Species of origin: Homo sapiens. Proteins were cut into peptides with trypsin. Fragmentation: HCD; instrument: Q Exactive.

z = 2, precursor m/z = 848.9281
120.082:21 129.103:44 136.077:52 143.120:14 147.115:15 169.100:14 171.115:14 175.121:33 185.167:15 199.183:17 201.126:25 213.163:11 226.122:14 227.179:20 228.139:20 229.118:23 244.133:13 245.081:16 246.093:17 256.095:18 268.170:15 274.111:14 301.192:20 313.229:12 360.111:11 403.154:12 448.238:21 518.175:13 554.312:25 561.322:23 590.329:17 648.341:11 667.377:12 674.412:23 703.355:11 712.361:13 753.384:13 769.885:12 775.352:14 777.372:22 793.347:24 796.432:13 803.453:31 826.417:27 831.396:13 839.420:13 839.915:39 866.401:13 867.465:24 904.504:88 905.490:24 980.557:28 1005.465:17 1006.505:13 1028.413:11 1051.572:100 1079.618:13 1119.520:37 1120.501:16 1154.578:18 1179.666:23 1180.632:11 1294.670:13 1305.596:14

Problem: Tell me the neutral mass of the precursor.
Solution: From (m/z − 1.00728) × 2 we get 1695.842 Da.

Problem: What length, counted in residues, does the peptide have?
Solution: Peptide length = 14 residues.

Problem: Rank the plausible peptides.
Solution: GTDEDKFTEILC(cam)LR (99%)

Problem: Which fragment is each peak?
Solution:
120.082  F immonium
175.121  y1
256.095  b3-H2O
274.111  b3
403.154  b4
448.238  y3
518.175  b5
561.322  y4
590.329  y9++
674.412  y5
703.355  y11-H2O++
712.361  y11++
769.885  y12++
793.347  b7
803.453  y6
839.915  p-H2O++
904.504  y7
1051.572  y8
1179.666  y9
1294.670  y10

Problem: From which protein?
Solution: Annexin A3 (ANXA3, P12429), residues 191 to 204.

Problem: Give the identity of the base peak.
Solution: The peak at m/z 1051.572 is the ion y8, which here means the last 8 residues (FTEILCLR), charge 1+.